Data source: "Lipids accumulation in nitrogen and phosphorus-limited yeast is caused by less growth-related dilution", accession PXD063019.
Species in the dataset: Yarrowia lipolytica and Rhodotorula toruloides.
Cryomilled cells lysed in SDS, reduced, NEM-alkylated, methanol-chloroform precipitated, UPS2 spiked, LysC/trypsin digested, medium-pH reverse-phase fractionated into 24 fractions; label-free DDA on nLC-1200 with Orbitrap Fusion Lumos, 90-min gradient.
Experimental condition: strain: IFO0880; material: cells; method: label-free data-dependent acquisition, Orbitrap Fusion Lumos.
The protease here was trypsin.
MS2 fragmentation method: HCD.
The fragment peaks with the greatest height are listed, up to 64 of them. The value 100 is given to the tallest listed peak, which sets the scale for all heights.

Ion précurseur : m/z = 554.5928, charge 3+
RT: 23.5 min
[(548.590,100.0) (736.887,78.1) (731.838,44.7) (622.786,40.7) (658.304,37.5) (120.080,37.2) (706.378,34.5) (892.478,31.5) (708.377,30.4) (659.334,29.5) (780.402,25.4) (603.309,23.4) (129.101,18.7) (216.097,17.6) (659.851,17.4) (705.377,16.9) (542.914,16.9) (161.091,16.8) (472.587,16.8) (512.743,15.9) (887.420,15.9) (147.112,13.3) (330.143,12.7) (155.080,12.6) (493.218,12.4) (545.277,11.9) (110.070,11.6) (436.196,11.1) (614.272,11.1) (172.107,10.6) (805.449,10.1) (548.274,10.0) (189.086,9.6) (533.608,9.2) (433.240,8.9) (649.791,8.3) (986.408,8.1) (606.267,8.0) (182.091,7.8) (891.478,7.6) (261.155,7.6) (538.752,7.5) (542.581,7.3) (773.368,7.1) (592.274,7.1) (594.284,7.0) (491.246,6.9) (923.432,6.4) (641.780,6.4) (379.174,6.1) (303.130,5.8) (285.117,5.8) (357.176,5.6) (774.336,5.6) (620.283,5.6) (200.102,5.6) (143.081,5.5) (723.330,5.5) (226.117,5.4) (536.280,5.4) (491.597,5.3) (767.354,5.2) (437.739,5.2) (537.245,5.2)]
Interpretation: QAFAGYHNNPEATNK - high
Modifications: none; Chemical formula: C72H104N22O24; Theoretical neutral mass: 1660.7594 Da; Share of listed intensity explained: 52%; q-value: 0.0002; Measured neutral mass: 1660.757 Da; Peptide ends: one end was not made by the enzyme; Order not fixed by the main ion series: G5-Y6, P10-E11, A12-T13
Annotation:
[(548.590,100.0) [precursor-H2O^3] (736.887,78.1) [none] (731.838,44.7) [y13^2] (622.786,40.7) [y11^2] (658.304,37.5) [y12^2] (120.080,37.2) [Imm-F] (706.378,34.5) [none] (892.478,31.5) [none] (708.377,30.4) [none] (659.334,29.5) [y6] (780.402,25.4) [none] (603.309,23.4) [none] (129.101,18.7) [y1-H2O] (216.097,17.6) [int TN] (659.851,17.4) [none] (705.377,16.9) [none] (542.914,16.9) [none] (161.091,16.8) [none] (472.587,16.8) [none] (512.743,15.9) [y9^2] (887.420,15.9) [y8] (147.112,13.3) [y1] (330.143,12.7) [b3-NH3] (155.080,12.6) [none] (493.218,12.4) [b9-H2O^2] (545.277,11.9) [none] (110.070,11.6) [Imm-H] (436.196,11.1) [b8-H2O^2] (614.272,11.1) [y11-NH3^2] (172.107,10.6) [a2] (805.449,10.1) [none] (548.274,10.0) [none] (189.086,9.6) [none] (533.608,9.2) [none] (433.240,8.9) [y4] (649.791,8.3) [y12-NH3^2] (986.408,8.1) [b9-NH3] (606.267,8.0) [b11-H2O^2] (182.091,7.8) [b2-H2O] (891.478,7.6) [none] (261.155,7.6) [y2] (538.752,7.5) [none] (542.581,7.3) [none] (773.368,7.1) [none] (592.274,7.1) [none] (594.284,7.0) [none] (491.246,6.9) [none] (923.432,6.4) [none] (641.780,6.4) [b12-H2O^2] (379.174,6.1) [b7-H2O^2] (303.130,5.8) [none] (285.117,5.8) [none] (357.176,5.6) [none] (774.336,5.6) [none] (620.283,5.6) [b6-H2O] (200.102,5.6) [b2] (143.081,5.5) [none] (723.330,5.5) [y13-NH3^2] (226.117,5.4) [none] (536.280,5.4) [none] (491.597,5.3) [none] (767.354,5.2) [y14^2] (437.739,5.2) [none] (537.245,5.2) [none]]